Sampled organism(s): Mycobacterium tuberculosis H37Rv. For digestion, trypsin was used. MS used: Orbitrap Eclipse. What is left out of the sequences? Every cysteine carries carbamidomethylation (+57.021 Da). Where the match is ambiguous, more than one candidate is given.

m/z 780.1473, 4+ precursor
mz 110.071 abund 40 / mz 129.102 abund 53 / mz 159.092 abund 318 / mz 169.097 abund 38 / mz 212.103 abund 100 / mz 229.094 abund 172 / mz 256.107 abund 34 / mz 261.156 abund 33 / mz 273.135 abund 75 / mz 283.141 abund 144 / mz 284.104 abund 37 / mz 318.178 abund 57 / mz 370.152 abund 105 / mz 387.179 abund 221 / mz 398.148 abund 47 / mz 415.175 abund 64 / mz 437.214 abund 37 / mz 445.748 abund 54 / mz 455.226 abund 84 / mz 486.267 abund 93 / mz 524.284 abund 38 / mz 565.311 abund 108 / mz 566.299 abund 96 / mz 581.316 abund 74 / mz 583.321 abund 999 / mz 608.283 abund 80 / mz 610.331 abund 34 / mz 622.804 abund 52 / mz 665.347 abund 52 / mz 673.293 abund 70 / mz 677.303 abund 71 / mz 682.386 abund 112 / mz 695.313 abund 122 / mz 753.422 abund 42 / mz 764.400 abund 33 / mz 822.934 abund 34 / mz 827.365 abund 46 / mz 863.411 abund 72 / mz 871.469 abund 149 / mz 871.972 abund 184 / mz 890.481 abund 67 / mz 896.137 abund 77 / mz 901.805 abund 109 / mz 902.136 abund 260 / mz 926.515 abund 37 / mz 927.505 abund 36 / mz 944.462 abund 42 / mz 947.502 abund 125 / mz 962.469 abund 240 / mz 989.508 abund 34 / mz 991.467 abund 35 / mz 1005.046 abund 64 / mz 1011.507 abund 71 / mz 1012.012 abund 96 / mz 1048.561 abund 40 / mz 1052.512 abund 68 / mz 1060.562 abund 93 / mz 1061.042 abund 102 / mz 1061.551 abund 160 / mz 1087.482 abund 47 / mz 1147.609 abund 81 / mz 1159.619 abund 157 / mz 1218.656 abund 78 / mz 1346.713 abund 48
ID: GGNWPSQTGHSPAVPNALQASLGHAVPPAGNK, 99%
Modifications: none | Chemical formula: C136H209N43O42 | Matched intensity: 66% | Source protein: Serine/threonine-protein kinase PknD (pknD, P9WI79) | Neutral mass: 3116.560 Da | Order not shown by the fragments: G1-N3, P5-H10, P12-V14, N16-L18, S21-L22, P28-A29, N31-K32
Annotated peaks: 261.16: y2 | 318.18: y3 | 486.27: y5 | 583.32: y6 | 682.39: y7 | 753.42: y8 | 890.48: y9 | 445.75: y9++ | 947.50: y10 | 1147.61: y12 | 1218.66: y13 | 1346.71: y14 | 822.93: y17++ | 871.47: y18++ | 581.32: y18+++ | 1005.05: y21++ | 1048.56: y22++ | 901.81: y28+++ | 229.09: b3 | 415.18: b4 | 129.10: y1-H2O | 566.30: y6-NH3 | 565.31: y12-H2O++ | 665.35: y14-NH3++ | 398.15: b4-NH3 | 387.18: a4 | 169.10: int PA | 212.10: int PN | 283.14: int PNA | 437.21: int PPAGN | 524.28: int PNALQ | 110.07: imm H | 159.09: imm W | 871.97: y18++ 13C | 902.14: y28+++ 13C